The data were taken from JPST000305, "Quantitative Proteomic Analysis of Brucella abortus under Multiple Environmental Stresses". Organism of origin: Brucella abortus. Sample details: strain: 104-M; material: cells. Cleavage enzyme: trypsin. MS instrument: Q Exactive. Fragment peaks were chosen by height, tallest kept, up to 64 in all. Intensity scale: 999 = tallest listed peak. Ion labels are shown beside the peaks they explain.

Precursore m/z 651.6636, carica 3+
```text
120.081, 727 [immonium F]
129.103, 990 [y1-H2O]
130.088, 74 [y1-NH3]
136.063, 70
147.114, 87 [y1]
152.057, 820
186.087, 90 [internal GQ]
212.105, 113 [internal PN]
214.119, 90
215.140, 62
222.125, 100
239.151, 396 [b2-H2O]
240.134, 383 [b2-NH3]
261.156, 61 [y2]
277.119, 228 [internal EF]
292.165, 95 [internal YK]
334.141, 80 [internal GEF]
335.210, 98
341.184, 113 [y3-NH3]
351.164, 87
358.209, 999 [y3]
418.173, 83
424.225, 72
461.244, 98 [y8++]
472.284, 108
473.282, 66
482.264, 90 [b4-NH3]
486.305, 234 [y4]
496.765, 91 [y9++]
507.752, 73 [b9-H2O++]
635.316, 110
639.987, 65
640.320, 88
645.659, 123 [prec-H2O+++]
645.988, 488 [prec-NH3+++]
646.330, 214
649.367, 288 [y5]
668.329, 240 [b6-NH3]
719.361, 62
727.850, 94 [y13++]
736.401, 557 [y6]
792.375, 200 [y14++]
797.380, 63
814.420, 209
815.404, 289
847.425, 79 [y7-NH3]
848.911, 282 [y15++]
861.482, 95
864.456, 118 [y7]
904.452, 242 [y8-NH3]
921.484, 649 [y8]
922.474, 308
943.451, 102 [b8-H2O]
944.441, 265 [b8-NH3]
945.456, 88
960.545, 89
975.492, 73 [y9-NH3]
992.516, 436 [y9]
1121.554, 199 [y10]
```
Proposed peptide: QKLEGEFEAGQSYKPNK
Reliability: 99%
PTMs: none; Chemical formula: C86H133N23O29; Calculated mass: 1951.9640 Da; Matched intensity: 74%; Backbone bonds with an ion: 13 of 16; Residues whose order the peaks leave open: Q1-K2, G5-F7